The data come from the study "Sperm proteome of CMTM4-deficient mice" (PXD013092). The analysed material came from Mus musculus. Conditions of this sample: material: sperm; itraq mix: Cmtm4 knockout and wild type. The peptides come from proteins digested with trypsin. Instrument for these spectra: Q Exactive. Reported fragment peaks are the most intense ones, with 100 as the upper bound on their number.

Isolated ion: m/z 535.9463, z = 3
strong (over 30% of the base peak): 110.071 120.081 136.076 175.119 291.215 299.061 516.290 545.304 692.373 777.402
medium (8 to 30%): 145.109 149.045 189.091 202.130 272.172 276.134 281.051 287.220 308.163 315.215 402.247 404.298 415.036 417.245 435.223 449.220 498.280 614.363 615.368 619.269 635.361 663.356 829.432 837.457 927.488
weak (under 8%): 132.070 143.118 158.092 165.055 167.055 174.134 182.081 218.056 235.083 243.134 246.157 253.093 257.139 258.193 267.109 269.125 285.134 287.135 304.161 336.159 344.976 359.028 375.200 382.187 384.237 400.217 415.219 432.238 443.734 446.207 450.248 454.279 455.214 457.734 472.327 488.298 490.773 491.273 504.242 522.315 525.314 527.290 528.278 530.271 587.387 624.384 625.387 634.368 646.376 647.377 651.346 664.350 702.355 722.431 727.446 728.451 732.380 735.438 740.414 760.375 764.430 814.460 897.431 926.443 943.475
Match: [+144.1021]-GISNFNHFQIER (99%)
Mods: an iTRAQ 4-plex tag on the N-terminus; Chemical formula: C69[13C]3H108N21[15N]O20; Calculated monoisotopic mass: 1604.8181 Da; Error: -0.7 ppm; Backbone bonds with an ion: 11 of 11; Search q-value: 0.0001; Protein: Aldo-keto reductase family 1 member B7 (Akr1b7, P21300); Protein positions: 158-169; Protein's organism: Mus musculus; Neutral mass: 1604.817 Da; Peptide ends: one end was not made by the enzyme; Order taken from the database: none
Assignments: {"110.071": "imm. H", "120.081": "imm. F", "145.109": "cleaved tag", "158.092": "y1-NH3", "174.134": "a1", "175.119": "y1", "202.130": "b1", "243.134": "internal-IE", "257.139": "internal-HF-CO", "276.134": "internal-FQ", "285.134": "internal-HF", "287.135": "y2-NH3", "287.220": "a2", "304.161": "y2", "315.215": "b2", "384.237": "b3-H2O", "400.217": "y3-NH3", "402.247": "b3", "415.219": "y6^2", "417.245": "y3", "449.220": "b7-NH3^2", "457.734": "b7^2", "488.298": "a4", "498.280": "b4-H2O", "516.290": "b4", "527.290": "y4-H2O", "528.278": "y4-NH3", "530.271": "prec-NH3^3", "545.304": "y4", "635.361": "a5", "663.356": "b5", "692.373": "y5", "760.375": "b6-NH3", "777.402": "b6", "829.432": "y6", "897.431": "b7-NH3", "926.443": "y7-NH3", "943.475": "y7"}